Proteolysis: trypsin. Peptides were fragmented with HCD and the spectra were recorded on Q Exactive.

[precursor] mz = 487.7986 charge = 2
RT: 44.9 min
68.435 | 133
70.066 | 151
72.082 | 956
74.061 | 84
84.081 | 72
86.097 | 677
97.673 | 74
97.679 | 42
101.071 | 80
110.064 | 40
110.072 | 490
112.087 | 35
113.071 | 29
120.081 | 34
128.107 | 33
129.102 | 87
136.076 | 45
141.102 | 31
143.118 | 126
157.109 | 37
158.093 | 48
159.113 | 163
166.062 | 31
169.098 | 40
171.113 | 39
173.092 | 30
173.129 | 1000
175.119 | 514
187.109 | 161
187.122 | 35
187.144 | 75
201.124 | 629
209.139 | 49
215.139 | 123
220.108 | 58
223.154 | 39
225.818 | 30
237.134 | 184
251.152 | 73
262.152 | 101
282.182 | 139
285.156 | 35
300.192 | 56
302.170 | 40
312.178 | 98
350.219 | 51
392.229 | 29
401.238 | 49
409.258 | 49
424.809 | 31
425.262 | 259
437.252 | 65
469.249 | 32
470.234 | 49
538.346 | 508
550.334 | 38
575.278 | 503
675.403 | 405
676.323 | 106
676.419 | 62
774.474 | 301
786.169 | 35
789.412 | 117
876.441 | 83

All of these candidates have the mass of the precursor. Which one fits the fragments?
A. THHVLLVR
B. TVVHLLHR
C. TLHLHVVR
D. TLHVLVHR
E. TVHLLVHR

B

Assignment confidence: 99%
Marked peaks: V immonium = 72.082, a1 = 74.061, L/I immonium = 86.097, H immonium = 110.072, R-NH3 immonium = 112.087, y1-H2O = 157.109, y1-NH3 = 158.093, a2 = 173.129, y1 = 175.119, b2 = 201.124, internal-VH-CO = 209.139, internal-HL-CO = 223.154, internal-VH = 237.134, internal-HL = 251.152, b3-H2O = 282.182, b3 = 300.192, y2 = 312.178, internal-VHL = 350.219, a4 = 409.258, y3 = 425.262, b4 = 437.252, y4 = 538.346, b5 = 550.334, y5 = 675.403, y6 = 774.474